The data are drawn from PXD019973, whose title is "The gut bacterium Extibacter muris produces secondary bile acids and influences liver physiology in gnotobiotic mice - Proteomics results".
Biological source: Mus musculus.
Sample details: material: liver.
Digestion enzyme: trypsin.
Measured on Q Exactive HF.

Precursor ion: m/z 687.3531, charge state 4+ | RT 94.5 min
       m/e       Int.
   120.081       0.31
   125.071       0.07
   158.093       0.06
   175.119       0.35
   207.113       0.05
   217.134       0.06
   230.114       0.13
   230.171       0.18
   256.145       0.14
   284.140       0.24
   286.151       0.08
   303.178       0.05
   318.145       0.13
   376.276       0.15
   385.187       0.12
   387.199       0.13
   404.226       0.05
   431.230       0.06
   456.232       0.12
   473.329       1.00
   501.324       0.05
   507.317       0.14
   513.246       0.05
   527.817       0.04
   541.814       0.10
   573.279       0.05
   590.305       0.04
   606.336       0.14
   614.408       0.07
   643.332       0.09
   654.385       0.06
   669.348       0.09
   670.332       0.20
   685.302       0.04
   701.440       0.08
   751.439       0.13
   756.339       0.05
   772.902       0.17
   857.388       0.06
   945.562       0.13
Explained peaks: Imm-F = 120.08, y1-NH3+ = 158.09, y1+ = 175.12, tag ion = 230.17, y4+ = 456.23, a3+ = 473.33, b3+ = 501.32, b8++ = 541.81, b9++ = 606.34, b4+ = 614.41, y6+ = 685.30, b5+ = 701.44, y7+ = 756.34, b12++ = 772.90, y8+ = 857.39, b7+ = 945.56
Leading candidate: (tmt)-TLGISPFHEFADVVFTANDSGHR
P(correct): 0.99
Theoretical neutral mass: 2745.3714 Da; Explained intensity: 55%; Protein match: Transthyretin (Ttr, P07309); Protein's organism: Mus musculus; Observed mass: 2745.383 Da